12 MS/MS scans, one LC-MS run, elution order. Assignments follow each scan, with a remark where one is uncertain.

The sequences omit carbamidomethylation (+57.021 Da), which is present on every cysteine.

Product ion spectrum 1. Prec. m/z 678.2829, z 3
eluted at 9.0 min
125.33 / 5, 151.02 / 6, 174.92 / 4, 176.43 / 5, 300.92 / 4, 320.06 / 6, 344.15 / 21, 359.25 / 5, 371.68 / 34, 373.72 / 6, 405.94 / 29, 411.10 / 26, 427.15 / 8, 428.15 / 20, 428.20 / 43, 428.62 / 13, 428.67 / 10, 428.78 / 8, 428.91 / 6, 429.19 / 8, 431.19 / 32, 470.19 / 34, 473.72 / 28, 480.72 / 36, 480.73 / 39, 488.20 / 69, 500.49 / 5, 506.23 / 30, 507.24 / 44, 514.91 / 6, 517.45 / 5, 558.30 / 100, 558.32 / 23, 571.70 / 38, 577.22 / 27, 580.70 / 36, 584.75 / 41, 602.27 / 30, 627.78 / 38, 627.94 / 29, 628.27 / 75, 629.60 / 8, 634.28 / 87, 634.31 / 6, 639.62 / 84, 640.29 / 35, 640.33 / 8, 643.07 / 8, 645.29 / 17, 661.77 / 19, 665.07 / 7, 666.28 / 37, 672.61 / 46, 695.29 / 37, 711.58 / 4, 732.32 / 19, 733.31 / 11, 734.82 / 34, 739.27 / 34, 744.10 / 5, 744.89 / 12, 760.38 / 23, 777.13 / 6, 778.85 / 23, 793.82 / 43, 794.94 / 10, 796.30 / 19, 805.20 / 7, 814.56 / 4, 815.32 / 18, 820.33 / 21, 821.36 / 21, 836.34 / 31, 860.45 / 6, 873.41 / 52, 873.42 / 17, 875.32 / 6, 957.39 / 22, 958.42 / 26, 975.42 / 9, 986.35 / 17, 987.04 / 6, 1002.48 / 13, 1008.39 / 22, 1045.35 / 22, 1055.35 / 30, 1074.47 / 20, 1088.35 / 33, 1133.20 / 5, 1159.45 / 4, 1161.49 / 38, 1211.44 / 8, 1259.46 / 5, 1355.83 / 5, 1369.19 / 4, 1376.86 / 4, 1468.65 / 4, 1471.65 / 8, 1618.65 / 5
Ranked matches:
- RAQTTNSNSSS[Phospho]SSDVSTHS [45%]
- RAQTTNSNSSSS[Phospho]SDVSTHS [25%]
- RAQTTNSNSS[Phospho]SSSDVSTHS [15%]
Annotation under the best match: 344.15 y3+; 371.68 b7-NH3++; 428.20 b8-H2O++; 431.19 y4+; 480.73 b9++; 488.20 y10-H3PO4++; 558.30 b5+; 571.70 y11-H2O++; 580.70 y11++; 602.27 b12-H3PO4++; 645.29 y6+; 672.61 parent-NH3+++; 732.32 y7+; 836.34 b16-H2O++; 873.42 b8+; 975.42 y10-H3PO4+; 986.35 y9+; 1055.35 y10-H2O+

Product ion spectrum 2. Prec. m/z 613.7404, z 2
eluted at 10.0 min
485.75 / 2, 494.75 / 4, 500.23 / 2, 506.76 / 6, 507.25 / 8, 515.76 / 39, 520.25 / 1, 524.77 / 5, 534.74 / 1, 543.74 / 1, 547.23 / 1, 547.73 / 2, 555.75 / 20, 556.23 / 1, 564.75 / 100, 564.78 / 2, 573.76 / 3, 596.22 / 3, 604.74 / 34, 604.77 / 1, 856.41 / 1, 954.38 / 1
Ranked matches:
- ERS[Phospho]RS[Phospho]FER [90%]
Annotation: 500.23 y7-H3PO4++; 520.25 y4-H3PO4+; 564.75 parent-H3PO4++; 604.74 parent-H2O++; 954.38 b7-H3PO4+

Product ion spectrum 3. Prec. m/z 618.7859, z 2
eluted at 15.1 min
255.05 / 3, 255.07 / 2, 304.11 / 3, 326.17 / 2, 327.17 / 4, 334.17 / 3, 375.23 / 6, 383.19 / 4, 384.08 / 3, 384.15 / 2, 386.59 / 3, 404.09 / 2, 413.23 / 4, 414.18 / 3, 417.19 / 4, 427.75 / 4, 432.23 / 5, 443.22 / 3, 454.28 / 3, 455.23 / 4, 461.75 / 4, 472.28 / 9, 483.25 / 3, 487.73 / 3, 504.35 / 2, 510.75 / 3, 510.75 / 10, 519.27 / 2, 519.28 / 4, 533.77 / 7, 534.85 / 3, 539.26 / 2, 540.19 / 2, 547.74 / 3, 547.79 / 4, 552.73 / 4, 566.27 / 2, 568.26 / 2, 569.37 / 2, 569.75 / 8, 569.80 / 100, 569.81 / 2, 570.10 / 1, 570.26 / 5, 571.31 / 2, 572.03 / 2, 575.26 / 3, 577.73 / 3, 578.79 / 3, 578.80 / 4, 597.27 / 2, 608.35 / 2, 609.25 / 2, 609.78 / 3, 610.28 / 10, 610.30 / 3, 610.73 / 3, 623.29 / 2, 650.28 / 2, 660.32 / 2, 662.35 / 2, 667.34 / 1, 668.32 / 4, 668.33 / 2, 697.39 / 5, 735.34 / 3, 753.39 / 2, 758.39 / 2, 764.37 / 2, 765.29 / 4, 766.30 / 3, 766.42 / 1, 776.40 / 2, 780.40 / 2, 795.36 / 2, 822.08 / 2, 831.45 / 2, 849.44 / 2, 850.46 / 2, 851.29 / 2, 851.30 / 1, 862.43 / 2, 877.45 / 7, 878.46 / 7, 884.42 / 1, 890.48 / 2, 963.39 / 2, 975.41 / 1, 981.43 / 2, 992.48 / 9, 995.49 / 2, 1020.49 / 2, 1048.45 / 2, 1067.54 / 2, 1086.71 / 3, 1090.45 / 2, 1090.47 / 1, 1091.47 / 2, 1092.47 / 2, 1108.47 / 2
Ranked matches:
- TDS[Phospho]RPQPLDK [99%]
Annotation: 326.17 PLD internal; 375.23 y3+; 384.08 b3+; 461.75 y8-H3PO4++; 472.28 y4+; 510.75 y8++; 519.27 y9-H3PO4++; 539.26 b5-H3PO4+; 568.26 y9++; 569.80 parent-H3PO4++; 609.78 parent-H2O++; 697.39 y6+; 764.37 b7-H3PO4+; 765.29 b6+; 877.45 b8-H3PO4+; 878.46 b8-H3PO4+ 13C; 992.48 b9-H3PO4+; 1020.49 y8+; 1090.45 b9+

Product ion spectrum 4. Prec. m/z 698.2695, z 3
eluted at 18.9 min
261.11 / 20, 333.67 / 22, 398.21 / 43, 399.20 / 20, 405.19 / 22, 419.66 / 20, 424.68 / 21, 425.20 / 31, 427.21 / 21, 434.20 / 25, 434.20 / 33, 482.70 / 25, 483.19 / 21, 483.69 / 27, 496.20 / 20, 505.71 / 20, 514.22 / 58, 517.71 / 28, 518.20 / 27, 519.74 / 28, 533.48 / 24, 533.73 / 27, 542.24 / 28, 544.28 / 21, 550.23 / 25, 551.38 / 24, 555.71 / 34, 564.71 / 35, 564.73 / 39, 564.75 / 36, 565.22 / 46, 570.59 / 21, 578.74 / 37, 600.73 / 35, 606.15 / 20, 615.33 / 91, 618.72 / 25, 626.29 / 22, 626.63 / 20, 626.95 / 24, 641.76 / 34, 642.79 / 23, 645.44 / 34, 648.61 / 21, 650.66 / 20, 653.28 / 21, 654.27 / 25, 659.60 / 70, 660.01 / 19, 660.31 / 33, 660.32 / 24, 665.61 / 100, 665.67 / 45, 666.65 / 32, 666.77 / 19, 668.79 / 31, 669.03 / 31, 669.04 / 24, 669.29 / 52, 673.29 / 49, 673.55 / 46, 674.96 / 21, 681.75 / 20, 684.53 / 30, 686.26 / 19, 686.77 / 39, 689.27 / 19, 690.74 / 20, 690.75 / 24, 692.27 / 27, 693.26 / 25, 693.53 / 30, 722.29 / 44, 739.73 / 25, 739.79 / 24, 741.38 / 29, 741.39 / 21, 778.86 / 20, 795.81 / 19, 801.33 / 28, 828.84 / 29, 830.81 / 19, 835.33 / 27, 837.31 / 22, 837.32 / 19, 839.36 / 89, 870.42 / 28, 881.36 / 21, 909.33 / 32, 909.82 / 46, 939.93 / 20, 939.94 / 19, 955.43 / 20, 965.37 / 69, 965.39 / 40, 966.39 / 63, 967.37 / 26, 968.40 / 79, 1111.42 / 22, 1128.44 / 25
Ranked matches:
- TRGT[Phospho]PEDGACEGS[Phospho]PLEEK [75%]
- T[Phospho]RGTPEDGACEGS[Phospho]PLEEK [20%]
Annotation under the best match: 398.21 b4-H3PO4+; 405.19 y3+; 434.20 b9-H3PO4++; 483.19 b9++; 496.20 b4+; 514.22 b10-H3PO4++; 555.71 y9-H2O++; 564.71 y9++; 565.22 y9++ 13C; 578.74 b11-H3PO4++; 615.33 y5+; 618.72 b11-H2O++; 665.61 parent-H3PO4+++; 686.26 y12++; 690.74 b13-H3PO4++; 692.27 parent-H2O+++; 722.29 b6+; 739.73 b13++; 741.38 y7-H3PO4+; 795.81 b15-H3PO4++; 837.32 b7+; 839.36 y7+; 870.42 y8-H3PO4+; 909.33 b16++; 909.82 y16-NH3++; 965.37 b9+; 968.40 y8+; 1111.42 y9-NH3+; 1128.44 y9+

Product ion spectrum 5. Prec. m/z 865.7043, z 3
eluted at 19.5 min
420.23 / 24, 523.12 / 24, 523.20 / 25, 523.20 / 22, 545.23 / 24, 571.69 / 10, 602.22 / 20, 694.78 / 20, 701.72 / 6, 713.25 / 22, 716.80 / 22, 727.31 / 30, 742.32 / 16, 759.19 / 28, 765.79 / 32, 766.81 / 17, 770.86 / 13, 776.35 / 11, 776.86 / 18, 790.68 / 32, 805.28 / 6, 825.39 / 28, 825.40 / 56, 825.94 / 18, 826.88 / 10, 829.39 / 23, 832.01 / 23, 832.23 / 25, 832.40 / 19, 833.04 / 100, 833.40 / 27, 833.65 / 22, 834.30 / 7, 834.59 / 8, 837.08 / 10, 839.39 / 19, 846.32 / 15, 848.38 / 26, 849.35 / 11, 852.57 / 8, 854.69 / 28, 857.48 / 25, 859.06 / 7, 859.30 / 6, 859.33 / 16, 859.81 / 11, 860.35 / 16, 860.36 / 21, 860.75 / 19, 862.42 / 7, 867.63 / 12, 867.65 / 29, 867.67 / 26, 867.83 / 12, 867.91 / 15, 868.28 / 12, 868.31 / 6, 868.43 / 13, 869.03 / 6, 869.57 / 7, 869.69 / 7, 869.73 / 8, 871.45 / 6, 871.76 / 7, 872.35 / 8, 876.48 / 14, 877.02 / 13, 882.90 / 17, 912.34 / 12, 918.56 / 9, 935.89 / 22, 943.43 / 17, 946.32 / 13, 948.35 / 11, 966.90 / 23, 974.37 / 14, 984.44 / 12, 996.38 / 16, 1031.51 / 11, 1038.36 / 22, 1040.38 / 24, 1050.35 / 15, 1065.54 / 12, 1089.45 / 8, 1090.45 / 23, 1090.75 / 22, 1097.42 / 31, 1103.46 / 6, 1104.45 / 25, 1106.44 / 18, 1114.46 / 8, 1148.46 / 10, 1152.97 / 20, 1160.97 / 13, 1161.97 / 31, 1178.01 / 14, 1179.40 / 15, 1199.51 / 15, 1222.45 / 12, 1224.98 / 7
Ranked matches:
- KY[Phospho]QEDSDPERSDYEEQQLQK [70%]
- KYQEDS[Phospho]DPERSDYEEQQLQK [15%]
Annotation under the best match: 765.79 b12++; 776.86 y12++; 825.40 y13++; 833.04 parent-H3PO4+++; 882.90 y14++; 946.32 b7+; 1040.38 b16++; 1065.54 y8+; 1103.46 y18-H2O++; 1104.45 b17++; 1160.97 b18++; 1224.98 b19++

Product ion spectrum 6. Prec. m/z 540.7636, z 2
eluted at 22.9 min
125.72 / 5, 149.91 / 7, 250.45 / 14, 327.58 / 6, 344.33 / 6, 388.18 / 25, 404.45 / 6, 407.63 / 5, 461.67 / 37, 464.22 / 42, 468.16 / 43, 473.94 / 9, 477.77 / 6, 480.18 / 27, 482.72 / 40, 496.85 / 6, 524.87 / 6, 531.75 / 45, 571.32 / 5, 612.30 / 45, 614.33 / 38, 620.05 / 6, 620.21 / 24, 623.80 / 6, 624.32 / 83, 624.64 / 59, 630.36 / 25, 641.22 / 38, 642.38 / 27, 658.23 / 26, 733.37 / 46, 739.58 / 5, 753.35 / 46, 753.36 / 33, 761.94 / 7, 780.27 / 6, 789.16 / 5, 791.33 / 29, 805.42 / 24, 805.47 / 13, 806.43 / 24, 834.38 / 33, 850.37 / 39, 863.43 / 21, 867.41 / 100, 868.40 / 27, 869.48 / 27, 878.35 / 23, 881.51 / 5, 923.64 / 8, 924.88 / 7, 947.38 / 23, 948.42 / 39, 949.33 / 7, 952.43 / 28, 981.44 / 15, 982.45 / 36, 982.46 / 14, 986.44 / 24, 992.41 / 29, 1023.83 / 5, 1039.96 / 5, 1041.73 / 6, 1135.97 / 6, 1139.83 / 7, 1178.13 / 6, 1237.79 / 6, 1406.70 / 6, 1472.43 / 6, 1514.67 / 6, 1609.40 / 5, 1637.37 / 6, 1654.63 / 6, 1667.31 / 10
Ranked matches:
- VNNEGCFIK [98%]
Annotation: 531.75 parent-H2O++; 624.32 y5+; 753.36 y6+; 850.37 y7-NH3+; 867.41 y7+; 981.44 y8+

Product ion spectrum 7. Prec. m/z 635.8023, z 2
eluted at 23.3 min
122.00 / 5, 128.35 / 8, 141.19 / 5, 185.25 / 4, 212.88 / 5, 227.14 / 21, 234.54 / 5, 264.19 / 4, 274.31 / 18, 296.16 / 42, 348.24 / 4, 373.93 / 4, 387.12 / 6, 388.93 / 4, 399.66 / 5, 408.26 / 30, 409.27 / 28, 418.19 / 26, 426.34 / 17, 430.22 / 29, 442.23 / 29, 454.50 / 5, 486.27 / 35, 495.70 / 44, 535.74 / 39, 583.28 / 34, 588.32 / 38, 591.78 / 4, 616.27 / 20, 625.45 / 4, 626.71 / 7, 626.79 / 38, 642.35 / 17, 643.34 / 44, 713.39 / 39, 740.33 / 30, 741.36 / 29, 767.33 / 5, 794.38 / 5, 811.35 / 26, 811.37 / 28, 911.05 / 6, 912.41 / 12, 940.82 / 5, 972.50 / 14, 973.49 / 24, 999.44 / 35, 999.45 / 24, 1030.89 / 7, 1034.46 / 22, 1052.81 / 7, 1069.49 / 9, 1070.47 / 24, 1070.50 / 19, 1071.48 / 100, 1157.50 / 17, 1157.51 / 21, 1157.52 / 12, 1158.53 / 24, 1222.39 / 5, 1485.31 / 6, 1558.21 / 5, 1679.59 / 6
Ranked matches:
- LSASTASELS[Phospho]PK [90%]
- LSASTAS[Phospho]ELSPK [5%]
Annotation under the best match: 227.14 y2-NH3+; 442.23 b5-H2O+; 535.74 y10++; 626.79 parent-H2O++; 642.35 y6-H3PO4+; 713.39 y7-H3PO4+; 740.33 y6+; 811.37 y7+; 912.41 y8+; 972.50 y10-H3PO4+; 999.44 y9+; 1070.47 y10+; 1157.51 y11+

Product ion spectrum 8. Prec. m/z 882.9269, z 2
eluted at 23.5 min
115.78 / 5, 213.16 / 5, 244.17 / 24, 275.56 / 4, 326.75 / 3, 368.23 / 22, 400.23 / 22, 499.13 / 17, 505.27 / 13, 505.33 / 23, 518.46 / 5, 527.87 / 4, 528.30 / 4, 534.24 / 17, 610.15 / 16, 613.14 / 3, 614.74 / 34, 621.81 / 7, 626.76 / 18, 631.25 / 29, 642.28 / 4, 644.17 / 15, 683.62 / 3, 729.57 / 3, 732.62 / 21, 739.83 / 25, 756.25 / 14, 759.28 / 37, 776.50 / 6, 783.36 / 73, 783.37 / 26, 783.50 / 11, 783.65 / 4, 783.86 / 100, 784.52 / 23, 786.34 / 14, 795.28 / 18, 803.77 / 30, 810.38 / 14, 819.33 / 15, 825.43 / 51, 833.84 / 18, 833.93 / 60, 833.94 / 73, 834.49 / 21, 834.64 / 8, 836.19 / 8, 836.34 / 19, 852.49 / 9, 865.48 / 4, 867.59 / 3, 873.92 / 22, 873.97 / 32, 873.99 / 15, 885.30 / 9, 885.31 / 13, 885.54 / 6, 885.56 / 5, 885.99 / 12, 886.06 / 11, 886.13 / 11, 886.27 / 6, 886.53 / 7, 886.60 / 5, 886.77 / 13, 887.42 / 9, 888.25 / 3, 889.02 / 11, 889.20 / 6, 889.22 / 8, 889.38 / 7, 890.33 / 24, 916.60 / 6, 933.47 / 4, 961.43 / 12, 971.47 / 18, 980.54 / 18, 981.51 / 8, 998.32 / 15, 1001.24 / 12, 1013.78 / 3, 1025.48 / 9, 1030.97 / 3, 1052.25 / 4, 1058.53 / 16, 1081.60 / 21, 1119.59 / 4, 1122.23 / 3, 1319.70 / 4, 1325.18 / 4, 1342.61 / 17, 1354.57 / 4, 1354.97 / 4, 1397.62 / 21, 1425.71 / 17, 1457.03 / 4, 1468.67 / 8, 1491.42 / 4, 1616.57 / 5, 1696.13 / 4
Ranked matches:
- KAPAGPSLEETS[Phospho]VSSPK [25%]
- KAPAGPSLEETSVSS[Phospho]PK [25%]
- KAPAGPSLEETSVS[Phospho]SPK [15%]
- KAPAGPSLEET[Phospho]SVSSPK [15%]
Annotation under the best match: 244.17 y2+; 368.23 b4+; 505.27 b6-NH3+; 621.81 y12-H3PO4++; 783.36 y15++; 833.94 parent-H3PO4++; 873.92 parent-H2O++; 1058.53 y10-H3PO4+; 1397.62 y13+; 1468.67 y14+

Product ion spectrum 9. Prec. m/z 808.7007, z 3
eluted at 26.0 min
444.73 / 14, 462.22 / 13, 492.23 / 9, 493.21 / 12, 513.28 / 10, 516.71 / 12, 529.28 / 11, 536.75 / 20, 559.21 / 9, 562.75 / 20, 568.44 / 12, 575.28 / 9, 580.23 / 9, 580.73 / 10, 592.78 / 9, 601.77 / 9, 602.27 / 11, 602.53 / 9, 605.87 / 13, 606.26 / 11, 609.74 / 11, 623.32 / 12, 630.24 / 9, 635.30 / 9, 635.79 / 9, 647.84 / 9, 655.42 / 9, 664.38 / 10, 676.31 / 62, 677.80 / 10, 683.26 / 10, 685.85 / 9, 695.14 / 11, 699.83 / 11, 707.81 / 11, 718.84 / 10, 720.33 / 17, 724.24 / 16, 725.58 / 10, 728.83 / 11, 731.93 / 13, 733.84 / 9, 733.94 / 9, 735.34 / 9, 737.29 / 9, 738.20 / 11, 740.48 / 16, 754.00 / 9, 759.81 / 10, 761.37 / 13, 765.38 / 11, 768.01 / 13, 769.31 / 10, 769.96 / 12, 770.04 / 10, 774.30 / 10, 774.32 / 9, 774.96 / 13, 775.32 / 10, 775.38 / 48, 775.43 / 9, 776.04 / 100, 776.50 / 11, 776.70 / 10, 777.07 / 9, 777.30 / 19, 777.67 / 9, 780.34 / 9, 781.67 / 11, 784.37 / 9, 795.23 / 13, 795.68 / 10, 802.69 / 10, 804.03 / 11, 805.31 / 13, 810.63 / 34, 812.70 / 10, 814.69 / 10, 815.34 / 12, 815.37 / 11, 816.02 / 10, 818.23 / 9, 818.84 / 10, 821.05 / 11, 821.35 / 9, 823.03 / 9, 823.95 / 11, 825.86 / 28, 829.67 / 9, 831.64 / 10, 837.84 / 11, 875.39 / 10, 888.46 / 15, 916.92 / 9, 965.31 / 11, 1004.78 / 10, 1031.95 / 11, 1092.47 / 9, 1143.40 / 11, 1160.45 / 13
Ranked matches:
- ELEREESGAAES[Phospho]PALVTPDSEK [80%]
- ELEREES[Phospho]GAAESPALVTPDSEK [10%]
Annotation under the best match: 444.73 y8++; 492.23 b9-H2O++; 536.75 b10++; 575.28 y5+; 635.79 b12-H3PO4++; 676.31 y6+; 759.81 b14-H2O++; 775.38 y7+; 776.04 parent-H3PO4+++; 802.69 parent-H2O+++; 875.39 y17-H2O++; 888.46 y8+; 916.92 b17-NH3++

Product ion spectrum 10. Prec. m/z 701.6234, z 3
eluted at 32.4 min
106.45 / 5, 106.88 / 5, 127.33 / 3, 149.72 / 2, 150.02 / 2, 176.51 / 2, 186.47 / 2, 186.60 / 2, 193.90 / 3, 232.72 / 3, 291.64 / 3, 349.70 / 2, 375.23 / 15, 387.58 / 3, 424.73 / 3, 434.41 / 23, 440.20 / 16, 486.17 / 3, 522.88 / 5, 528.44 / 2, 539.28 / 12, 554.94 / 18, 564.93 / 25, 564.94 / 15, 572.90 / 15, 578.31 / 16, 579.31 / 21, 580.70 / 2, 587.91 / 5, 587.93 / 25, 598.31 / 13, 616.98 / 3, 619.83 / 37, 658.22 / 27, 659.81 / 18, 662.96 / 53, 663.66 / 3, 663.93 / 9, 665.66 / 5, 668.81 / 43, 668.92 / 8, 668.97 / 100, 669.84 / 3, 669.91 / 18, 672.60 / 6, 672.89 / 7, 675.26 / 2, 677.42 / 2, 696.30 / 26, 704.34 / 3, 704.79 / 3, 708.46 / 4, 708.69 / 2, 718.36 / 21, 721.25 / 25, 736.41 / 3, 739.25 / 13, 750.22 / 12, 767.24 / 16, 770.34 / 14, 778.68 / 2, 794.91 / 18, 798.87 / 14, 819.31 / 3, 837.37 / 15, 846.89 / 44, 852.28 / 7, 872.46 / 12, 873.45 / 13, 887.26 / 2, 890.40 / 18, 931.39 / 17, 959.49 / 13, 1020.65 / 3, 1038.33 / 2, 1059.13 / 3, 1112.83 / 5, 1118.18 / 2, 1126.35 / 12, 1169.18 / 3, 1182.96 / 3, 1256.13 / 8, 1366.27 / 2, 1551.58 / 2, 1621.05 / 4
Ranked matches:
- ENS[Phospho]PCVT[Phospho]PVSTATHSLSR [90%]
Annotation: 375.23 y3+; 564.93 y15+++; 578.31 y11++; 619.83 y12-H3PO4++; 659.81 y12-H2O++; 668.81 y12++; 668.97 parent-H3PO4+++; 718.36 y13++; 739.25 a6+; 750.22 b6-NH3+; 767.24 b6+; 846.89 y15++; 872.46 y8+; 959.49 y9+; 1126.35 b9-H2O+

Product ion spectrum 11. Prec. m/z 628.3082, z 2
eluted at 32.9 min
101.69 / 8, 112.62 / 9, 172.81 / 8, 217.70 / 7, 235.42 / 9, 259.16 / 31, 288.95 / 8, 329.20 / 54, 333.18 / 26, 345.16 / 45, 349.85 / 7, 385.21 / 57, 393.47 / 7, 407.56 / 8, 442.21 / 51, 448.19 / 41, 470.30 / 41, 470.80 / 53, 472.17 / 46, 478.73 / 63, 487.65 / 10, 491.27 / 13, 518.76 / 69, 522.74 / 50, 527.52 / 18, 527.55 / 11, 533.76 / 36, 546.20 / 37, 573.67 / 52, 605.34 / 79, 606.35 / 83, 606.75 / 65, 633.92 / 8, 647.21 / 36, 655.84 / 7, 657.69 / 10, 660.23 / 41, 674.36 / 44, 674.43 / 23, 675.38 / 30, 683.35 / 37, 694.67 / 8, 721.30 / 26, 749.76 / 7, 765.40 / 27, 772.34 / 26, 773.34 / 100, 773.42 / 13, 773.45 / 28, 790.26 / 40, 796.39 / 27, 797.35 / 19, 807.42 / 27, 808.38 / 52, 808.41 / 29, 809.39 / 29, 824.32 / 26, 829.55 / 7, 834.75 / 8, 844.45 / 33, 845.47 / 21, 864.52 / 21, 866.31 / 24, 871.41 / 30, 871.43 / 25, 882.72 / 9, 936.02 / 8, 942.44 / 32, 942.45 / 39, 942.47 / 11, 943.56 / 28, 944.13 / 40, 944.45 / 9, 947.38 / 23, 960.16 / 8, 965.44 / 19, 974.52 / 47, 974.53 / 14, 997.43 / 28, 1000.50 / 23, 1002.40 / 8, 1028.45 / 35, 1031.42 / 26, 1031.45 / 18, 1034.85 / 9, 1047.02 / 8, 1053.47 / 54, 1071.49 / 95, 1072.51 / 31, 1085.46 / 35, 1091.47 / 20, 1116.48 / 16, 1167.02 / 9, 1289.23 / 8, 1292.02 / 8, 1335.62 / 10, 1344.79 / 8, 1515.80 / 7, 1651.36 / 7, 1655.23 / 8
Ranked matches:
- AIEAVS[Phospho]PGLYR [98%]
Annotation: 385.21 b4+; 491.27 y4-NH3+; 605.34 y5+; 674.36 y6-H3PO4+; 772.34 y6+; 773.42 y7-H3PO4+; 871.41 y7+; 942.44 y8+; 1053.47 y9-H2O+; 1071.49 y9+

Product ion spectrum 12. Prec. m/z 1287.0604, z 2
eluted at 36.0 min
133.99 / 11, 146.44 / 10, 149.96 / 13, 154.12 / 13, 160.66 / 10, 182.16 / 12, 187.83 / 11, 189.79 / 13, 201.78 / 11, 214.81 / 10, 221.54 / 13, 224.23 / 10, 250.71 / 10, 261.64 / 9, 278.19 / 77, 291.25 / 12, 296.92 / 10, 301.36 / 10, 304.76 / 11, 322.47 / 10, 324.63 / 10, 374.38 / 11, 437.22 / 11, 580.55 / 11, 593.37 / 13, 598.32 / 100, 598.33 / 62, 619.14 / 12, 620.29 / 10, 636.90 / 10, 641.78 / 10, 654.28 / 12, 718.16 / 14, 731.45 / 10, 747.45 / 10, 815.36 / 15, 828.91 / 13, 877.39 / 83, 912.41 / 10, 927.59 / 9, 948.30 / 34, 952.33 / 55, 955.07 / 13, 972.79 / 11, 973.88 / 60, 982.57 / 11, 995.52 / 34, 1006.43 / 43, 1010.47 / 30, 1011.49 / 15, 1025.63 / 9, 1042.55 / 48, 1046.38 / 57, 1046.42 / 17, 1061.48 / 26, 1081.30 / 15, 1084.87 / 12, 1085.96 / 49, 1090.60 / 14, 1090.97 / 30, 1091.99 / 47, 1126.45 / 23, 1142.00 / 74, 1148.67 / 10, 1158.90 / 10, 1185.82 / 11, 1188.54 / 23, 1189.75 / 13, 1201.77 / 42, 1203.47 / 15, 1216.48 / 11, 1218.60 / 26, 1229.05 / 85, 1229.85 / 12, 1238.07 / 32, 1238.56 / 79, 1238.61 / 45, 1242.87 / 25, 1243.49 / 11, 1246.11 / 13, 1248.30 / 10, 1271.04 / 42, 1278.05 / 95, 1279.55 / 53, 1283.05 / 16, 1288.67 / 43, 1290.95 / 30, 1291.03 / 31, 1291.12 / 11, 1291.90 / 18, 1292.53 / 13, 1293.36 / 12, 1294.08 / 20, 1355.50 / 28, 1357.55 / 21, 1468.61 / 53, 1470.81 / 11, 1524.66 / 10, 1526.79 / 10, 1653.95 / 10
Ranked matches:
- YETPSDAIEVIS[Phospho]PASS[Phospho]PAPPQEK [70%]
- YETPSDAIEVIS[Phospho]PAS[Phospho]SPAPPQEK [15%]
Annotation under the best match: 598.32 y5+; 877.39 b8+; 1006.43 b9+; 1188.54 y11+; 1218.60 b11+; 1238.07 parent-H3PO4++; 1278.05 parent-H2O++; 1468.61 y13+

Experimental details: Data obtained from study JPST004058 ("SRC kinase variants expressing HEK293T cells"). The sample was prepared from Homo sapiens. The sample: strain: HEK293T; material: cell lysate; extract: TiO2 phosphopeptide enrichment. Proteins were digested with trypsin.